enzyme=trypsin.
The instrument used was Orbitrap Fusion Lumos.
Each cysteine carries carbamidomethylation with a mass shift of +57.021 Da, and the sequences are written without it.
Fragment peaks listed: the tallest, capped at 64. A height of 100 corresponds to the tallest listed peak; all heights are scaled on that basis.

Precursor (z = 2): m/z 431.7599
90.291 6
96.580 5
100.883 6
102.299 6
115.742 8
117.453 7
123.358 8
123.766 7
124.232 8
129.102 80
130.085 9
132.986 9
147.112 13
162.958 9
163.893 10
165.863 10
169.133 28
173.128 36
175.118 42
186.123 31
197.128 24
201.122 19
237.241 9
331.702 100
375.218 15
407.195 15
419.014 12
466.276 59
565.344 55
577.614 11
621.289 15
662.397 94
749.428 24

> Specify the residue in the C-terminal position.
Arginine, i.e. R.

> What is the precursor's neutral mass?
861.505 Da. Working: subtract the proton mass 1.00728 from the m/z, then multiply by 2.

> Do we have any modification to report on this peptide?
No, none to report.

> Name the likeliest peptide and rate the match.
ISPVYKR, secure

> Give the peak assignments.
ion	m/z
y1	175.118
y3	466.276
y4	565.344
y5	662.397
y5(2+)	331.702
y6	749.428
y6(2+)	375.218
b2	201.122
a2	173.128
internal PV-CO	169.133
internal PV	197.128

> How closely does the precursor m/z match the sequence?
Theoretical m/z = 431.7609, thus error = -2.3 ppm.

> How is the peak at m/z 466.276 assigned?
The ion y3 accounts for m/z 466.276: the last 3 residues (YKR), charge 1+.

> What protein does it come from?
Peptidase family S33 (Fjoh_2171, A5FHX2), residues 218 to 224.

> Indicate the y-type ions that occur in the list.
y1, y3, y4, y5 and y6.